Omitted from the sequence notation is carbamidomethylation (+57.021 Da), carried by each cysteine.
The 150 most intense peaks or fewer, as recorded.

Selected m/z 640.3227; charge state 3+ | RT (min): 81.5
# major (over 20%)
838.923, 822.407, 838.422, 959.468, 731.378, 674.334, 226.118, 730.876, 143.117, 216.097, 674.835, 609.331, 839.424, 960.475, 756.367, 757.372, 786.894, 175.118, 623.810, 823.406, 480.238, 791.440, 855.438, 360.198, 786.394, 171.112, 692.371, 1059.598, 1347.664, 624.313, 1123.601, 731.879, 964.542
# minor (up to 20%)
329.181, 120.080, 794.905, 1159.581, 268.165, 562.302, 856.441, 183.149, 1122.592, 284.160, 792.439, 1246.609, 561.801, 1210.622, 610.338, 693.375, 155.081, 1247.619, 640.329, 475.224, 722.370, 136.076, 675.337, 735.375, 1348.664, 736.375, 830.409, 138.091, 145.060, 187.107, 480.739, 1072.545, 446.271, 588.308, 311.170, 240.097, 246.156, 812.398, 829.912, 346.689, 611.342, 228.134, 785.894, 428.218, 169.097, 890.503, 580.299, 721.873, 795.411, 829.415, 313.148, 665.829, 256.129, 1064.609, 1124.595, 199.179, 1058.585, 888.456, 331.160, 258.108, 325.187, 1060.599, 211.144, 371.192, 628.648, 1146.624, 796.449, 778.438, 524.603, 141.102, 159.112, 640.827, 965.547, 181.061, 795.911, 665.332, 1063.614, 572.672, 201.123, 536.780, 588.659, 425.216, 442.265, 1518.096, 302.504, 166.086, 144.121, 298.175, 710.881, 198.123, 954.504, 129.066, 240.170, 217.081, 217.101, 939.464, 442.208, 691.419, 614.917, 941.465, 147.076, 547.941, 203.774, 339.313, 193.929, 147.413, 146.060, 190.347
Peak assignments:
y15++ isotope	838.923
y7+	822.407
y15++	838.422
y8+	959.468
y13++ isotope	731.378
y12++	674.334
b3-H2O+	226.118
y13++	730.876
internal-SQ	216.097
y12++ isotope	674.835
y15++ 2nd isotope	839.424
y8+ isotope	960.475
y14-NH3++ isotope	786.894
y1+	175.118
y11++	623.810
y7+ isotope	823.406
y8++	480.238
y3+	360.198
y14-NH3++	786.394
y12+	1347.664
y11++ isotope	624.313
y13++ 2nd isotope	731.879
imm F	120.080
y14++	794.905
y10+	1159.581
y11+	1246.609
y11+ isotope	1247.619
y4+	475.224
y13-H2O++ isotope	722.370
y12++ 2nd isotope	675.337
y6+	735.375
y12+ isotope	1348.664
y15-NH3++ isotope	830.409
b2+	145.060
internal-SV	187.107
y8++ isotope	480.739
y9+	1072.545
y5+	588.308
y2+	246.156
y15-NH3++	829.912
y14-H2O++	785.894
internal-SV-H2O	169.097
y10++	580.299
y13-H2O++	721.873
y14++ isotope	795.411
b4-H2O+	313.148
y12-H2O++ isotope	665.829
b4+	331.160
internal-SV-CO	159.112
y14++ 2nd isotope	795.911
y12-H2O++	665.332
internal-SL	201.123
y9++	536.780
internal-SSLH	425.216
internal-SQ isotope	217.101
Best match: GSVSQLTSSLHSFLDNAR (secure)
Modifications: none; Molecular formula: C81H131N25O29; Calculated monoisotopic mass: 1917.9545 Da; Error: -4.3 ppm; Source protein: Putative DEAD-box superfamily II helicase (NVIE_001270, A0A060HC05); Residues: 699-716; Species: Nitrososphaera viennensis; Neutral mass: 1917.946 Da
Apparently also in the isolation window: AVGTLGPISPAVVM(+15.99)YTVAR, charge 3, m/z 640.02; its peaks: b2+ 171.112, b3+ 228.134, b4+ 329.181, b5+ 442.265, y4+ 446.271, y5+ 609.331, y6+ 756.367, b9+ 796.449, y7+ 855.438, y8+ 954.504, b11+ 964.542, b12+ 1063.614, y10+ 1122.592

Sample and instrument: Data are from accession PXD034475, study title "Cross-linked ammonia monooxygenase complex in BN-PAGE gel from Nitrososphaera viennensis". The sample analysed here came from Nitrososphaera viennensis EN76. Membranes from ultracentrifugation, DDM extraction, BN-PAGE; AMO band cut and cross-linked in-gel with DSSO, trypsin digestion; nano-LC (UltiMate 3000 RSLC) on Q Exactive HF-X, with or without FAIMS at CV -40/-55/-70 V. Enzyme: trypsin. Method used for fragmentation: HCD.